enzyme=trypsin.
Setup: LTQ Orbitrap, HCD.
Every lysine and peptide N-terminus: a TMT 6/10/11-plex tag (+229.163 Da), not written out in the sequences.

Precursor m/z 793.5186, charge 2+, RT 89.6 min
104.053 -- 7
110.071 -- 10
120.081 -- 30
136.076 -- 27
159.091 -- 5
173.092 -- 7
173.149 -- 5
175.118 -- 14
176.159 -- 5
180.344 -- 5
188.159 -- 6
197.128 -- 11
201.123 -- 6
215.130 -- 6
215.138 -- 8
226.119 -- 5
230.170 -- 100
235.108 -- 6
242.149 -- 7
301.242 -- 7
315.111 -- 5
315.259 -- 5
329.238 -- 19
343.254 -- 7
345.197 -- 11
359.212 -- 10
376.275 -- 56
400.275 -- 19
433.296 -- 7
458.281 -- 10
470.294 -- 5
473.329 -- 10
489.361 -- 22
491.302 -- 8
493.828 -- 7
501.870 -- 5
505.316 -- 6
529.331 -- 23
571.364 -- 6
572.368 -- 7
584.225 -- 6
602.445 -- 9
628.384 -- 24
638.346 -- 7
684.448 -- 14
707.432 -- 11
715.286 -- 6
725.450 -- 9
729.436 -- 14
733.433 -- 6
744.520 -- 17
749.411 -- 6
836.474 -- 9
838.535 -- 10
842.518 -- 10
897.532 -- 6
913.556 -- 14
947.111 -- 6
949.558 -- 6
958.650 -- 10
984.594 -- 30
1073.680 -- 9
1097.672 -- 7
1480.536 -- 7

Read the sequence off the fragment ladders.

At charge 2+, a precursor m/z of 793.5186 gives a neutral mass of 1585.023 Da.

y series | from C-terminus | start H2O + H+ (19.018):
y1 376.275: +357.257 = K(+229.16)
y2 489.361: +113.086 = L/I
y3 602.445: +113.084 = L/I
y5 744.520: +142.075 = a gap consistent with A + A
y7 958.650: +214.130 = a gap consistent with L/I + T
y8 1073.680: +115.030 = D
What is left from the last y ion to MH+: 512.35 = a gap (residues unknown)

The b series is read from the N-terminus and starts from a proton (1.007):
b1 329.238: +328.231 = V with the terminal +229.16
b2 400.275: +71.037 = A
b4 628.384: +228.109 = a gap consistent with D + L/I, or E + V, or M + P
b5 729.436: +101.052 = T
b6 842.518: +113.082 = L/I
b7 913.556: +71.038 = A
b8 984.594: +71.038 = A
b9 1097.672: +113.078 = L/I
From the final b ion to the whole peptide (MH+ minus water): 470.35 = a gap consistent with K(+229.16) + L/I

Across the two ladders, b 400.275 to the complement of y 1073.680: 113.08 = L/I

This spectrum was matched to VALDTLAALLK, which has a computed mass of 1585.022 Da. Telling L from I takes more than these masses.

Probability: 0.99
Fragment ions: 376.275 = y1 | 489.361 = y2 | 602.445 = y3 | 744.520 = y5 | 958.650 = y7 | 1073.680 = y8 | 329.238 = b1 | 400.275 = b2 | 628.384 = b4 | 729.436 = b5 | 842.518 = b6 | 913.556 = b7 | 984.594 = b8 | 1097.672 = b9 | 301.242 = a1 | 230.170 = whole tag